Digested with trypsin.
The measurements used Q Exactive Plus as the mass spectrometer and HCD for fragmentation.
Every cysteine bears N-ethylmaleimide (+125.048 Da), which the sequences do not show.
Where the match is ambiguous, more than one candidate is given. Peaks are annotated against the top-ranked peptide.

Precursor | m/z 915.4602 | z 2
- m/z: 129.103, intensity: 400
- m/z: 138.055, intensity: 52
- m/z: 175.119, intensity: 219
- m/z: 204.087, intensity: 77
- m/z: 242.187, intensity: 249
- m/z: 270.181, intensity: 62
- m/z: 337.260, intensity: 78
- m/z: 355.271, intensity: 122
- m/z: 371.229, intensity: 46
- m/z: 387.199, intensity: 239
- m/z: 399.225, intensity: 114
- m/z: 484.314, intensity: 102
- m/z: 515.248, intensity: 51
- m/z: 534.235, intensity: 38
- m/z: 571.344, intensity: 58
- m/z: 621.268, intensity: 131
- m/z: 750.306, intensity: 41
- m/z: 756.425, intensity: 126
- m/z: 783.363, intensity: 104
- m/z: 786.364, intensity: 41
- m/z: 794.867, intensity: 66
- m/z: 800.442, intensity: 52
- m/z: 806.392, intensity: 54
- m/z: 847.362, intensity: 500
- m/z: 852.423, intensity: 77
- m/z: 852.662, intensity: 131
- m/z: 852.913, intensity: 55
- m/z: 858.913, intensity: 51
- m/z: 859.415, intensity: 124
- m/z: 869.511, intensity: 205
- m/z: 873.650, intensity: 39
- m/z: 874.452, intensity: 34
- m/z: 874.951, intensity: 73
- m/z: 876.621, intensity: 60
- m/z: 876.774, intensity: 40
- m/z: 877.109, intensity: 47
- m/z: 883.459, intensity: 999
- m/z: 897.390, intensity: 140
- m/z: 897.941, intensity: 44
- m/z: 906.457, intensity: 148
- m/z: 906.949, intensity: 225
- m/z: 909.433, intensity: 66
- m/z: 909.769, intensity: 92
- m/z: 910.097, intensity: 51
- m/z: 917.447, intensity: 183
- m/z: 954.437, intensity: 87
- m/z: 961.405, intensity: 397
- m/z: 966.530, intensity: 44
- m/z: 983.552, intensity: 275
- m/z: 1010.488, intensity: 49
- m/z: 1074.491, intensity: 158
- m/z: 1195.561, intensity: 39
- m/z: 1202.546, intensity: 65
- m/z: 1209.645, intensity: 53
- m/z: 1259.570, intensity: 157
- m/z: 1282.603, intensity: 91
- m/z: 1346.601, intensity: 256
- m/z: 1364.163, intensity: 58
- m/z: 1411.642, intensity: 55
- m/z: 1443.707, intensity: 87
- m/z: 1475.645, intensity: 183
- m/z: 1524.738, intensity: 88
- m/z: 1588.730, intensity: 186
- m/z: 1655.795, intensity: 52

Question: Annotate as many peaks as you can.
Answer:
y(1): 175.119
y(3): 387.199
y(4): 534.235
y(5): 621.268
y(6): 750.306
y(7): 847.362
y(8): 961.405
y(9): 1074.491
y(10): 1202.546
y(11): 1259.570
y(12): 1346.601
y(13): 1475.645
y(14): 1588.730
y(14)^2: 794.867
y(15)^2: 858.913
b(2): 242.187
b(3): 355.271
b(4): 484.314
b(5): 571.344
b(7): 756.425
b(8): 869.511
b(9): 983.552
b(11): 1209.645
b(13): 1443.707
b(15): 1655.795
y(7)-CH4SO: 783.363
y(9)-CH4SO: 1010.488
y(12)-CH4SO: 1282.603
y(13)-CH4SO: 1411.642
y(14)-CH4SO: 1524.738
b(3)-H2O: 337.260
b(9)-NH3: 966.530
p-CH4SO^2: 883.459
p-H2O^2: 906.457
p-NH3^2: 906.949
int KLE: 371.229

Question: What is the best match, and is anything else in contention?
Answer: LKLESGQINPESM[Oxidation]PDR (confident)